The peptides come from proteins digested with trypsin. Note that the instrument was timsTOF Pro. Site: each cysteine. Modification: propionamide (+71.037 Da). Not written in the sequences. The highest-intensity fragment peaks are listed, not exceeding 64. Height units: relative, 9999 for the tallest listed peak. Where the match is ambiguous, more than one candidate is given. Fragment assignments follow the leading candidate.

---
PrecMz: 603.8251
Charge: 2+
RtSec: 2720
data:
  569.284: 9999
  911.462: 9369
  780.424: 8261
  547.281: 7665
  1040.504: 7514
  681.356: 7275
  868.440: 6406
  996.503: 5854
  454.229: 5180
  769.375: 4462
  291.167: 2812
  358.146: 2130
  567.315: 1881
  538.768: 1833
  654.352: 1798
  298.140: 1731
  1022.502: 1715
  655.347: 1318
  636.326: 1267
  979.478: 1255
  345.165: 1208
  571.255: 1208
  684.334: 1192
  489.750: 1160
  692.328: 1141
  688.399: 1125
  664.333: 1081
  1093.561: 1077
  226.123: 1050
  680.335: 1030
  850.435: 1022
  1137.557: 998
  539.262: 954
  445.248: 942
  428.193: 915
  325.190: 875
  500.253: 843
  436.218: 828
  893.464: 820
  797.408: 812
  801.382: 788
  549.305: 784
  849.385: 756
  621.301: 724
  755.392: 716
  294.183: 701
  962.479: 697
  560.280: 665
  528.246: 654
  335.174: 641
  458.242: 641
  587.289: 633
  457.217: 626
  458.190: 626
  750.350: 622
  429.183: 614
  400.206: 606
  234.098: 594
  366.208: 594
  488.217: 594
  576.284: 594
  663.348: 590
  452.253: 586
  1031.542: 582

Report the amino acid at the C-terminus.
It is lysine (K).

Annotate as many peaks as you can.
294.183: y2 +FK | 452.253: y4 +GT | 769.375: y7 +DTT | 868.440: y8 +V | 996.503: y9 +Q | 1093.561: y10 +P | 547.281: y10²⁺ | 654.352: b6 | 755.392: b7 +T | 850.435: y8-H2O | 979.478: y9-NH3 | 489.750: y9-H2O²⁺ | 538.768: y10-NH3²⁺ | 636.326: b6-H2O | 325.190: PQV internal

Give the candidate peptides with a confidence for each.
LPQVDTTGTFK 99%

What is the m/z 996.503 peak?
That peak, m/z 996.503, is y9: the last 9 residues (QVDTTGTFK), charge 1+.

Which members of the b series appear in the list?
b6 and b7.